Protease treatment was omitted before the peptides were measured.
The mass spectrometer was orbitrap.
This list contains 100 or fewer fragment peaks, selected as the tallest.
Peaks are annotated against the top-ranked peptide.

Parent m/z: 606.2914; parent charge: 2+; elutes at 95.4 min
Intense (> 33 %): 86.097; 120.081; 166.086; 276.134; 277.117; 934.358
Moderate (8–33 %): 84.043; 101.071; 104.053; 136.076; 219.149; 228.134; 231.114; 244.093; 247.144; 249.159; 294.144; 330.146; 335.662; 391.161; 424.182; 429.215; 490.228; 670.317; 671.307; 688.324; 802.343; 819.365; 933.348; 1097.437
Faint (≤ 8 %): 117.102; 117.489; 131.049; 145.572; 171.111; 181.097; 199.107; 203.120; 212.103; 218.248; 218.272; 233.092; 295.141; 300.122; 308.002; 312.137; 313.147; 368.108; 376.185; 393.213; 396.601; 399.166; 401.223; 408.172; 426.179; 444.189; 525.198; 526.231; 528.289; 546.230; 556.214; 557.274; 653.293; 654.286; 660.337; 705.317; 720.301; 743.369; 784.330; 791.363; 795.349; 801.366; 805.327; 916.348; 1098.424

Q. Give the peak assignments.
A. 84.04 = imm E-H2O, 101.07 = imm Q, 104.05 = imm M, 120.08 = imm F, 166.09 = y1, 171.11 = int(PT-CO), 181.10 = int(PT-H2O), 199.11 = int(PT), 203.12 = int(MV-CO), 212.10 = int(NP), 219.15 = a2, 228.13 = int(VQ), 231.11 = int(MV), 244.09 = int(EN), 247.14 = b2, 276.13 = y2-H2O, 277.12 = y2-NH3, 294.14 = y2, 295.14 = int(NPT-H2O), 312.14 = int(PTM-H2O), 313.15 = int(NPT), 330.15 = int(PTM), 376.19 = b3, 391.16 = int(FEN), 393.21 = y3, 429.22 = int(PTMV), 444.19 = int(NPTM), 490.23 = b4, 557.27 = int(PTMVQ), 660.34 = a6, 670.32 = b6-H2O, 671.31 = b6-NH3, 688.32 = b6, 802.34 = b7-NH3, 819.37 = b7

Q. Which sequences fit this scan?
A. {"VFENPTMVQF": 0.99}

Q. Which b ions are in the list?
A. b2, b3, b4, b6 and b7.